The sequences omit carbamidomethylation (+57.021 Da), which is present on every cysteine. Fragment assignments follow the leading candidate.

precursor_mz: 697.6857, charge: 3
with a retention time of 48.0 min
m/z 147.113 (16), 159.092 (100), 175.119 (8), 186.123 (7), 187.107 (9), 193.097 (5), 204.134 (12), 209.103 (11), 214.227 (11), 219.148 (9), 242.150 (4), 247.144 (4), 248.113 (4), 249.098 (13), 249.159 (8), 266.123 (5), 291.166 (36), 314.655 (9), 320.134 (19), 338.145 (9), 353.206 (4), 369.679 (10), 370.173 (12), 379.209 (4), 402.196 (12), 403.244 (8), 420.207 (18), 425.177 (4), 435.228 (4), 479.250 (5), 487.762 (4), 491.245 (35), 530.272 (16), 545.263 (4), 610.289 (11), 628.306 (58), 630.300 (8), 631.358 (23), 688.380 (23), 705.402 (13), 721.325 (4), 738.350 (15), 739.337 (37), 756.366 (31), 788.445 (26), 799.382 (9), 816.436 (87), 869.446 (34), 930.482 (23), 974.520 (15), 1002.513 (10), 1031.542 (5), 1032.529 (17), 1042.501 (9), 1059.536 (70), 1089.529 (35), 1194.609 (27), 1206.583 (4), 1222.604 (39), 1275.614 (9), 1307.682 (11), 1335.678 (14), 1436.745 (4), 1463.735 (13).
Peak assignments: 147.113 is y1; 204.134 is y2; 291.166 is y3; 420.207 is y4; 491.245 is y5; 628.306 is y6; 314.655 is y6++; 756.366 is y7; 869.446 is y8; 435.228 is y8++; 1089.529 is y10; 545.263 is y10++; 1275.614 is y11; 247.144 is b2; 403.244 is b3; 631.358 is b5; 688.380 is b6; 816.436 is b7; 1002.513 is b8; 1059.536 is b9; 530.272 is b9++; 1222.604 is b10; 1335.678 is b11; 1463.735 is b12; 186.123 is y2-H2O; 187.107 is y2-NH3; 402.196 is y4-H2O; 610.289 is y6-H2O; 738.350 is y7-H2O; 739.337 is y7-NH3; 369.679 is y7-H2O++; 370.173 is y7-NH3++; 1042.501 is b9-NH3; 219.148 is a2; 788.445 is a7; 974.520 is a8; 1031.542 is a9; 1194.609 is a10; 1307.682 is a11; 209.103 is internal-HA; 242.150 is internal-IQ; 266.123 is internal-QH; 320.134 is internal-HAE-H2O; 338.145 is internal-HAE; 379.209 is internal-IQH; 425.177 is internal-HAES; 159.092 is W immonium
Rank 1: FVRVEGQWGYIQHAESGK
Confidence: almost certain, 99%
Modified residues: none
Molecular formula: C95H139N27O27
Calculated monoisotopic mass: 2090.0334 Da
Matched intensity: 87%
Order not fixed by the main ion series: F1-V2, V4-E5

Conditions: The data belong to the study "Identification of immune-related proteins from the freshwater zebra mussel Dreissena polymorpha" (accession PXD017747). Sample source (organism): Dreissena polymorpha. Enzymatic digestion was performed using trypsin. Data were collected on Q Exactive HF.